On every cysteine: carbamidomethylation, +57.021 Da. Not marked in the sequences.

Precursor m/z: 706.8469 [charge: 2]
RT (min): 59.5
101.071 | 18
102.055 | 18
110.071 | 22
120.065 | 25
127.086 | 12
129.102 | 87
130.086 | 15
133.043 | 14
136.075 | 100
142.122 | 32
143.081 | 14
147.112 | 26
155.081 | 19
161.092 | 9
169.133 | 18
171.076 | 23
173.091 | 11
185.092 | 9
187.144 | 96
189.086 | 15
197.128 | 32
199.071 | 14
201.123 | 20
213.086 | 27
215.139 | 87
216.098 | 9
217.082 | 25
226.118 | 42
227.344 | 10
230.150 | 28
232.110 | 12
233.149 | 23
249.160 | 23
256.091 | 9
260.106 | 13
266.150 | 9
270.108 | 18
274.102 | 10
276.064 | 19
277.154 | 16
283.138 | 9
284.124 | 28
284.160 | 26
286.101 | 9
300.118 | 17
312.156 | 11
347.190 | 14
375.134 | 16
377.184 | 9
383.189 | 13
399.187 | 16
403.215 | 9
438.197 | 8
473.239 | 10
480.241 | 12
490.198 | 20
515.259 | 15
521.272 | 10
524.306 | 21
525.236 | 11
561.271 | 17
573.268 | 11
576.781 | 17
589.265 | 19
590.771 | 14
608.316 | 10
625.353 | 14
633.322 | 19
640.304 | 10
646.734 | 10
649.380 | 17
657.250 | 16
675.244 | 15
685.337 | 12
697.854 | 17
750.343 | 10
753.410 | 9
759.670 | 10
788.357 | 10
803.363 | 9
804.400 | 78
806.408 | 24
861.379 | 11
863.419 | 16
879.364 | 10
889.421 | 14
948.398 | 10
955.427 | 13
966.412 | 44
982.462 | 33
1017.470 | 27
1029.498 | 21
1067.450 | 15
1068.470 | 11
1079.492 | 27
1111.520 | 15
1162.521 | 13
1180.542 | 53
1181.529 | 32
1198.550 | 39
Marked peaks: 120.07 -> y1 | 233.15 -> y2 | 524.31 -> y4 | 625.35 -> y5 | 753.41 -> y7 | 1111.52 -> y11 | 1198.55 -> y12 | 215.14 -> b2 | 1017.47 -> b11 | 1180.54 -> b12 | 590.77 -> b12^2 | 102.06 -> y1-18 | 1181.53 -> y12-17 | 197.13 -> b2-18 | 284.16 -> b3-18 | 1162.52 -> b12-18 | 187.14 -> a2 | 256.09 -> internal SEG-18 | 274.10 -> internal SEG | 136.08 -> immonium Y
Proposed sequence: ITSEGGDGATKYIT
Confidence: 0.99
Elemental formula: C60H97N15O24; Explained intensity: 32%; Cleavages seen: 8 of 13; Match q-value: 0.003; Protein: Neurofilament medium polypeptide (NEFM, P07197); Measured neutral mass: 1411.679 Da; Cleavage: one end was not made by the enzyme; Order not fixed by the main ion series: I1-T2, E4-D7, G8-A9

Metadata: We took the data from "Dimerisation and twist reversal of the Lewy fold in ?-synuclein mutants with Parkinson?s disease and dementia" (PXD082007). The sample under study is from Homo sapiens. Sarkosyl-insoluble pellets dissolved in hexafluoroisopropanol, dried, reduced/alkylated in urea, digested with Lys-C then trypsin, desalted on C18/Poros R3 stage tips; label-free LC-MS/MS on Q Exactive Plus Orbitrap. Sample conditions: material: brain; extract: sarkosyl-insoluble fraction; method: label-free LC-MS/MS, Q Exactive Plus. Protein digestion was performed with trypsin. Note that fragmentation was by HCD.